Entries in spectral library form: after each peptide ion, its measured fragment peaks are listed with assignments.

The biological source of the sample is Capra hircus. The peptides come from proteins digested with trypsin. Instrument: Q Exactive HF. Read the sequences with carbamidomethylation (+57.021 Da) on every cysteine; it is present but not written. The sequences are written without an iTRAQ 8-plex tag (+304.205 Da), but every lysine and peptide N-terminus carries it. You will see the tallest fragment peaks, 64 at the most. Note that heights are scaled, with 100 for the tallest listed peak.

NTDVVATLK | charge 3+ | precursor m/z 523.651
101.071: 3
110.071: 5
129.102: 4
139.086: 2
141.092: 8
143.105: 3
145.100: 6
147.109: 11
149.117: 4
153.108: 8
155.081: 2 [internal-AT-H2O]
159.104: 2
163.111: 3
171.113: 3 [internal-VA]
171.150: 2
173.092: 3 [internal-AT]
175.119: 7
187.144: 11
197.129: 3
201.182: 15
203.183: 15
205.190: 4
217.082: 2 [internal-TD]
219.192: 11
221.194: 12
223.202: 3
251.647: 4
254.151: 3
260.654: 2
282.702: 2 [y2^2]
286.152: 2
305.208: 8 [tag ion]
309.161: 4
309.656: 2
318.169: 3
341.217: 2
359.739: 2 [y4-H2O^2]
367.701: 2
418.298: 4
419.251: 16 [b1]
450.311: 3
451.314: 44 [y1]
502.285: 3 [b2-H2O]
520.299: 5 [b2]
532.335: 5
564.400: 11 [y2]
617.315: 3 [b3-H2O]
618.298: 3 [b3-NH3]
629.374: 4
634.324: 6
635.326: 100 [b3]
645.421: 4
665.445: 8 [y3]
706.401: 8 [a4]
718.474: 3 [y4-H2O]
733.391: 3
734.394: 48 [b4]
736.483: 6 [y4]
742.457: 11
833.464: 11 [b5]
898.548: 3
900.555: 5
904.520: 5
987.534: 4 [b7-H2O]
Confidence: 0.99